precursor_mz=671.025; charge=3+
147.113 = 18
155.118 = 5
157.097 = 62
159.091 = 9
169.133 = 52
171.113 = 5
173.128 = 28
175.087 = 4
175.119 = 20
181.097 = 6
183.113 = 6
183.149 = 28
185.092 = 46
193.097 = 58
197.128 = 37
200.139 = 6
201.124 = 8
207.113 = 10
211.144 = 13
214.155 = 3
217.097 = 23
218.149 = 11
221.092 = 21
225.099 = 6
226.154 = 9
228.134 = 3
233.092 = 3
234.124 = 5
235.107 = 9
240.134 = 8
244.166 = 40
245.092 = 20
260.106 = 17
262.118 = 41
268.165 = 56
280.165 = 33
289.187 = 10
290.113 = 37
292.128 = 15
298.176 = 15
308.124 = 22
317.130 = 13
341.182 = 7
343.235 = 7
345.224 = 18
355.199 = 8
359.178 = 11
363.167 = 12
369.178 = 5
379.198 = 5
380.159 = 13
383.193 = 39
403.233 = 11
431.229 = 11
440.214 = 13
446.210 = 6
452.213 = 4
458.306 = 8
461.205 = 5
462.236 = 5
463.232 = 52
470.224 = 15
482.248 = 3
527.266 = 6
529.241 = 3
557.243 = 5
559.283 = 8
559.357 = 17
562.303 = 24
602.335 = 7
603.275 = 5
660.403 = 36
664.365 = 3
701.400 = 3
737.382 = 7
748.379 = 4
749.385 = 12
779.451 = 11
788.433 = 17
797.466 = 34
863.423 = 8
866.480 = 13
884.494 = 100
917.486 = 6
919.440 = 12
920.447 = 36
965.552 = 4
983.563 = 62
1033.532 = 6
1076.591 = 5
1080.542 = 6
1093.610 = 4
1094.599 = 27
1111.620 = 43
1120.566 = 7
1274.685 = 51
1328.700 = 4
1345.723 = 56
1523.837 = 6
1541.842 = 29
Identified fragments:
  157.10 a2
  169.13 int(PV-CO)
  171.11 int(LG)
  175.12 y1
  183.15 int(PL-CO)
  185.09 b2
  197.13 int(PV)
  200.14 int(QV-CO)
  207.11 int(AY-CO)
  211.14 int(PL)
  225.10 int(SH)
  228.13 int(QV)
  235.11 int(AY)
  268.17 int(PLG)
  280.17 b3-H2O
  292.13 int(YQ)
  298.18 b3
  345.22 y3
  355.20 b4
  363.17 int(AYQ)
  369.18 int(GDPV)
  383.19 int(PLGD)
  431.23 int(PVAY)
  452.21 b5-H2O
  458.31 y4
  462.24 int(VAYQ)
  470.22 b5
  559.28 int(PVAYQ)
  559.36 y5
  660.40 y6
  664.37 y12-H2O 2+
  737.38 b8
  779.45 y7-H2O
  797.47 y7
  866.48 y8-H2O
  884.49 y8
  965.55 y9-H2O
  983.56 y9
  1093.61 y10-H2O
  1094.60 y10-NH3
  1111.62 y10
  1274.69 y11
  1328.70 y12-NH3
  1345.72 y12
  1523.84 y14-H2O
  1541.84 y14
Peptide: SPLGDPVAYQVSHTTIGLR (almost certain)
Mods: none | Calculated monoisotopic mass: 2010.0534 Da | Bonds covered: 15 of 18 | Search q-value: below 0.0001 | Taxon: Priestia megaterium | Measured neutral mass: 2010.053 Da | Order taken from the database: S1-P2, P6-V7, G17-L18
Apparently also in the isolation window: FNYESVMQVPK (2+, m/z 671.33): y1 147.11, y2 244.17, b2 262.12, y3 343.24, y5 602.34, y6 701.40, y7 788.43, y9 1080.54

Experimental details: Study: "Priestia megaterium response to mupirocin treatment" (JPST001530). Sample: Priestia megaterium NBRC 15308 = ATCC 14581. Recorded for this sample: strain: NBRC 15308 (ATCC 14581). The proteins underwent trypsin digestion. What were the spectra measured on? Q Exactive.